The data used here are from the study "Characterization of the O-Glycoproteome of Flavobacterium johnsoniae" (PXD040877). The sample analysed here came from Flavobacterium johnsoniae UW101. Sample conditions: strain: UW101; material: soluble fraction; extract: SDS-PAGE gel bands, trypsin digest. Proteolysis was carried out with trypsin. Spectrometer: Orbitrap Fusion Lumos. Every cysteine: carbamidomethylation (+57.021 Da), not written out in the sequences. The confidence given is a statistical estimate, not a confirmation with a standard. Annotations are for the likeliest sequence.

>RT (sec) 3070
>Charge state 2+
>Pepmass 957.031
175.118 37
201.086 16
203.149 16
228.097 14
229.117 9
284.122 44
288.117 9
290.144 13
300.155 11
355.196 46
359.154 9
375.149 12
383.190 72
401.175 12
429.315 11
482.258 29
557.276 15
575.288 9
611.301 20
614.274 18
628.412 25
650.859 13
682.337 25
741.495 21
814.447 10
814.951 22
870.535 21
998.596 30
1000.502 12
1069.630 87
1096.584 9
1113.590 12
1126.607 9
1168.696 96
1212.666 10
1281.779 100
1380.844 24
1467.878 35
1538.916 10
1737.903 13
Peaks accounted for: y1+ = 203.149 | y3+ = 429.315 | y5+ = 628.412 | y6+ = 741.495 | y7+ = 870.535 | y8+ = 998.596 | y9+ = 1069.630 | y10+ = 1168.696 | y11+ = 1281.779 | y12+ = 1380.844 | y13+ = 1467.878 | y14+ = 1538.916 | b4+ = 375.149 | b3-H2O+ = 228.097 | b7-H2O+ = 614.274 | internal AE = 201.086 | internal SAE = 288.117 | internal SAEA = 359.154
What it could be:
#1 SSAEASVIVAQEIAQLIR(+28.03) (probable)
Monoisotopic mass: 1912.0629 Da
Matched intensity: 55%
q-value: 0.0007
Protein: Glucosamine-6-phosphate deaminase (nagB, A5FB65)
Measured neutral mass: 1912.047 Da
Residues whose order the peaks leave open: S1-E4, A14-Q15